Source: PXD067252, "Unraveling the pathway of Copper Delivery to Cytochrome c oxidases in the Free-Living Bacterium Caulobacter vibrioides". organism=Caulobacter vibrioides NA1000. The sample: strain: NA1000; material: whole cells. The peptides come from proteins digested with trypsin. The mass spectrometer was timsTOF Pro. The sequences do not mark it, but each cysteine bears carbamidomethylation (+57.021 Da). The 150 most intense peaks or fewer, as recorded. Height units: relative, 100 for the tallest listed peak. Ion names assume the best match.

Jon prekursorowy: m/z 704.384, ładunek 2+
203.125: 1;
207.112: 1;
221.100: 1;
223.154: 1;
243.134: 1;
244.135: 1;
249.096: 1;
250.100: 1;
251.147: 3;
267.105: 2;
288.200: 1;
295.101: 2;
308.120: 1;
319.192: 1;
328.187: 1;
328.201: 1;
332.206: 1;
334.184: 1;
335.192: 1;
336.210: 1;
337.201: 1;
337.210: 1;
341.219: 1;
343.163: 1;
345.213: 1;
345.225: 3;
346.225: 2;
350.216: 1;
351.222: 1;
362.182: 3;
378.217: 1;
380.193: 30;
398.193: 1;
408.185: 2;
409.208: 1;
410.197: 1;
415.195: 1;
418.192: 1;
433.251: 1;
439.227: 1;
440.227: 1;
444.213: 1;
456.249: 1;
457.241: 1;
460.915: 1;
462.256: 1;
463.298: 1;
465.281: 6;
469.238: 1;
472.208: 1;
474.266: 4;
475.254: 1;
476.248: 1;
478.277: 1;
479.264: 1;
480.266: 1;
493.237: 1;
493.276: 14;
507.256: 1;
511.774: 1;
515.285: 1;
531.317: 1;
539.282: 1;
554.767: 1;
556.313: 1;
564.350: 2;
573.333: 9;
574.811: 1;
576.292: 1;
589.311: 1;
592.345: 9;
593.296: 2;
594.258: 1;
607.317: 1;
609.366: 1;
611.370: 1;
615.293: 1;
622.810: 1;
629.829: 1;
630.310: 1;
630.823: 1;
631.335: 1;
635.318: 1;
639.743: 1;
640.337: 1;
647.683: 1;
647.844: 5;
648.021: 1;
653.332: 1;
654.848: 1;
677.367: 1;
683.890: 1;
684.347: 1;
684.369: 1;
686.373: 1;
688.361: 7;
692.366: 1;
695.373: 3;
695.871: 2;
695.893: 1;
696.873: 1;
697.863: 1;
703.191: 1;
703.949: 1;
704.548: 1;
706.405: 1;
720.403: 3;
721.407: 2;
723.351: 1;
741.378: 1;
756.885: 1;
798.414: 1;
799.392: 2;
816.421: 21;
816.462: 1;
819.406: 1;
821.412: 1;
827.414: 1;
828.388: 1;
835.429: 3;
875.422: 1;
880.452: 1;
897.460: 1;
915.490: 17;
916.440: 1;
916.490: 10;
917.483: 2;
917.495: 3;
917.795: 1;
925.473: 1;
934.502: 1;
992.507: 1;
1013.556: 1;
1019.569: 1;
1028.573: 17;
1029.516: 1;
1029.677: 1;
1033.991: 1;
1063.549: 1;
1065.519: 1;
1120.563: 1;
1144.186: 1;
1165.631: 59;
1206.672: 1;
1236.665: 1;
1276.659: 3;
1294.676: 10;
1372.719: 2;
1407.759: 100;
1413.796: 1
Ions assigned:
* 243.13 = b2
* 288.20 = y2
* 328.20 = y3-NH3
* 341.22 = LVQ internal
* 343.16 = VQD internal
* 345.23 = y3
* 350.22 = HLV internal
* 362.18 = b3-H2O
* 380.19 = b3
* 457.24 = y4-NH3
* 465.28 = a4
* 474.27 = y4
* 478.28 = HLVQ internal
* 479.26 = EHLV internal
* 480.27 = EHLV internal 13C
* 493.28 = b4
* 556.31 = y5-NH3
* 564.35 = a5
* 573.33 = y5
* 574.81 = y10-NH3++
* 592.35 = b5
* 647.84 = y11++
* 688.36 = y6
* 695.37 = precursor-H2O++
* 695.87 = precursor-H2O++ 13C
* 720.40 = b6
* 721.41 = b6 13C
* 798.41 = y7-H2O
* 799.39 = y7-NH3
* 816.42 = y7
* 835.43 = b7
* 915.49 = y8
* 916.49 = y8 13C
* 917.50 = y8 13C2
* 934.50 = b8
* 1028.57 = y9
* 1063.55 = b9
* 1120.56 = b10
* 1165.63 = y10
* 1276.66 = y11-H2O
* 1294.68 = y11
* 1407.76 = precursor
Best match: IEHLVQDVEGLR
Conf.: almost certain, 99%
Other possibilities: none
Mods: none
Chemical formula: C61H102N18O20
Theoretical neutral mass: 1406.7518 Da
Bond coverage: 10 of 11
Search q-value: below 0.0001